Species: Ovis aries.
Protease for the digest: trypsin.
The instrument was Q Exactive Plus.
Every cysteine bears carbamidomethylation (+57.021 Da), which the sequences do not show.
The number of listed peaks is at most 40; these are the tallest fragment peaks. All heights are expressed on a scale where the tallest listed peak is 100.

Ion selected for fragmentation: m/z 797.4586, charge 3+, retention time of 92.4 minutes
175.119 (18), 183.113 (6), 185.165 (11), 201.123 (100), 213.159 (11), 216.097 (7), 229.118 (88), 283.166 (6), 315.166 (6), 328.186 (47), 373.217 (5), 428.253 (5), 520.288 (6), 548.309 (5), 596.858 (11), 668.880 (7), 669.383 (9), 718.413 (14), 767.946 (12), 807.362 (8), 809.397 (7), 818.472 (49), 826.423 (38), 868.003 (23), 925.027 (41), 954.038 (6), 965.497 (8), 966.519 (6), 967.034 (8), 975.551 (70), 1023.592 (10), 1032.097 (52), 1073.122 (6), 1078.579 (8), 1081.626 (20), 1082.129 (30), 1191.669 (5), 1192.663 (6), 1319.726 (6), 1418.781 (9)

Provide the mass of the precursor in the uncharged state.
Mass (neutral) 2389.354 Da, computed as (m/z − 1.00728) × 3.

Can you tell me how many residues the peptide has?
Number of residues: 21.

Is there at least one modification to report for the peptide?
Negative.

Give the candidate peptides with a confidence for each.
DIVLTNVTVVQLLRPPCPVTR
Estimated probability: 99%
Also possible: none

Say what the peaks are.
201.123: a2, 229.118: b2, 975.551: y17++, 1032.097: y18++, 818.472: y14++, 328.186: b3, 925.027: y16++, 826.423: y7, 1082.129: y19++ iso1, 868.003: y15++, 1081.626: y19++, 175.119: y1, 718.413: y12++, 767.946: y13++, 213.159: int. IV, 185.165: int. IV-CO, 1418.781: y12-NH3, 669.383: y11++ iso1, 967.034: y17-NH3++, 965.497: y8-NH3, 1078.579: y9-NH3, 216.097: int. TN, 809.397: y7-NH3, 668.880: y11++, 1073.122: y19-NH3++, 1319.726: y11-NH3, 315.166: int. TNV, 1192.663: y10-NH3 iso1, 548.309: y9++, 1191.669: y10-NH3, 428.253: int. VLTN

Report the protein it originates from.
Glyceraldehyde-3-phosphate dehydrogenase (JEQ12_005215, A0A6P7EQ24), residues 5 to 25.

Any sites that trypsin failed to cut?
No missed cleavages.

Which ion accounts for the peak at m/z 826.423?
m/z 826.423 is labelled y7, which refers to the last 7 residues (PPCPVTR), charge 1+.